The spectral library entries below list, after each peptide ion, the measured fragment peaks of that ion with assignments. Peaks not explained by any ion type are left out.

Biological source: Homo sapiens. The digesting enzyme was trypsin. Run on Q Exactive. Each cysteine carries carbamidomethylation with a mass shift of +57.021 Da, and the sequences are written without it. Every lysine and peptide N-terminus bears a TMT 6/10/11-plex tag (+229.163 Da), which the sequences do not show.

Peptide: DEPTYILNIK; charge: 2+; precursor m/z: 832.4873
[136.08] 0.12 [Y immonium]
[181.10] 0.05 [int. PT-H2O]
[199.11] 0.09 [int. PT]
[230.17] 1.00 [intact tag]
[344.16] 0.11 [int. PTY-H2O]
[345.20] 0.91 [b1]
[362.17] 0.17 [int. PTY]
[376.28] 0.57 [y1]
[446.25] 0.77 [a2]
[474.24] 0.85 [b2]
[489.36] 0.28 [y2]
[571.29] 0.10 [b3]
[586.38] 0.06 [y3-NH3]
[603.40] 0.36 [y3]
[644.35] 0.17 [a4]
[654.33] 0.15 [b4-H2O]
[672.34] 0.41 [b4]
[716.49] 0.46 [y4]
[807.41] 0.61 [a5]
[817.39] 0.14 [b5-H2O]
[829.57] 0.20 [y5]
[835.40] 0.85 [b5]
[920.49] 0.19 [a6]
[948.49] 0.60 [b6]
[992.63] 0.15 [y6]
[1033.58] 0.05 [a7]
[1061.57] 0.31 [b7]
[1175.61] 0.30 [b8]
[1190.73] 0.20 [y8]
[1288.70] 0.09 [b9]
Probability: 99%

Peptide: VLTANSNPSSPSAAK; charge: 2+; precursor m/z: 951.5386
[230.17] 1.00 [intact tag]
[301.24] 0.34 [a1]
[329.24] 0.50 [b1]
[376.28] 0.32 [y1]
[414.33] 0.04 [a2]
[442.32] 0.38 [b2]
[447.31] 0.16 [y2]
[515.38] 0.04 [a3]
[518.35] 0.12 [y3]
[525.36] 0.07 [b3-H2O]
[543.37] 0.28 [b3]
[586.41] 0.04 [a4]
[596.40] 0.04 [b4-H2O]
[605.38] 0.03 [y4]
[614.41] 0.15 [b4]
[700.46] 0.05 [a5]
[702.44] 0.40 [y5]
[728.45] 0.17 [b5]
[787.49] 0.06 [a6]
[789.47] 0.10 [y6]
[797.47] 0.04 [b6-H2O]
[815.48] 0.08 [b6]
[876.50] 0.06 [y7]
[901.53] 0.05 [a7]
[911.52] 0.05 [b7-H2O]
[912.50] 0.03 [b7-NH3]
[929.53] 0.19 [b7]
[955.54] 0.04 [y8-H2O]
[973.55] 0.31 [y8]
[1087.60] 0.03 [y9]
[1113.61] 0.04 [b9]
Probability: 99%

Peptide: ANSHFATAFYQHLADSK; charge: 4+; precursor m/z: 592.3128
[101.07] 0.04 [Q immonium]
[110.07] 1.00 [H immonium]
[111.07] 0.06 [H immonium iso1]
[120.08] 0.38 [F immonium]
[136.08] 0.18 [Y immonium]
[173.09] 0.03 [int. AT]
[191.12] 0.04 [int. FA-CO]
[219.11] 0.04 [int. FA]
[223.15] 0.05 [y2-H2O++]
[230.17] 0.29 [intact tag]
[251.15] 0.06 [int. HL]
[301.21] 0.08 [b1]
[376.28] 0.14 [y1]
[387.26] 0.04 [a2]
[415.25] 0.20 [b2]
[463.31] 0.34 [y2]
[474.29] 0.22 [a3]
[484.27] 0.09 [b3-H2O]
[502.28] 0.40 [b3]
[578.33] 0.13 [y3]
[611.35] 0.54 [a4]
[639.34] 0.44 [b4]
[649.37] 0.31 [y4]
[758.41] 0.04 [a5]
[762.46] 0.15 [y5]
[786.41] 0.20 [b5]
[857.45] 0.14 [b6]
[899.51] 0.05 [y6]
[940.48] 0.38 [b7-H2O]
[958.49] 0.10 [b7]
[1011.52] 0.18 [b8-H2O]
[1029.53] 0.12 [b8]
[1176.60] 0.04 [b9]
Probability: 99%

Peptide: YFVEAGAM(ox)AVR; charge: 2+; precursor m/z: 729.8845
[120.08] 0.09 [F immonium]
[136.08] 0.08 [Y immonium]
[158.09] 0.13 [y1-NH3]
[175.12] 0.43 [y1]
[219.15] 0.07 [int. FV-CO]
[230.17] 1.00 [intact tag]
[247.14] 0.04 [int. FV]
[257.16] 0.09 [y2-NH3]
[274.19] 0.08 [y2]
[345.22] 0.13 [y3]
[365.24] 0.30 [a1]
[393.23] 0.35 [b1]
[512.31] 0.14 [a2]
[540.30] 0.23 [b2]
[556.32] 0.04 [y6-CH4SO]
[611.38] 0.05 [a3]
[627.36] 0.12 [y7-CH4SO]
[639.37] 0.16 [b3]
[768.41] 0.17 [b4]
[839.45] 0.07 [b5]
[896.47] 0.10 [b6]
[939.52] 0.05 [a7]
[967.51] 0.07 [b7]
Probability: 99%

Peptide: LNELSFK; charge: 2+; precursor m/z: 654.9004
[120.08] 0.03 [F immonium]
[230.17] 1.00 [intact tag]
[244.09] 0.06 [int. NE]
[315.26] 0.22 [a1]
[343.25] 0.22 [b1]
[357.18] 0.03 [int. NEL]
[376.28] 0.26 [y1]
[429.30] 0.04 [a2]
[457.30] 0.15 [b2]
[523.34] 0.18 [y2]
[558.34] 0.20 [a3]
[586.34] 0.42 [b3]
[610.38] 0.31 [y3]
[645.90] 0.02 [prec-H2O++]
[671.43] 0.06 [a4]
[699.42] 0.22 [b4]
[723.46] 0.18 [y4]
[758.46] 0.04 [a5]
[768.45] 0.05 [b5-H2O]
[786.46] 0.20 [b5]
[852.50] 0.10 [y5]
[905.53] 0.06 [a6]
[915.51] 0.04 [b6-H2O]
[933.52] 0.07 [b6]
[949.52] 0.03 [y6-NH3]
[966.55] 0.21 [y6]
Probability: 98%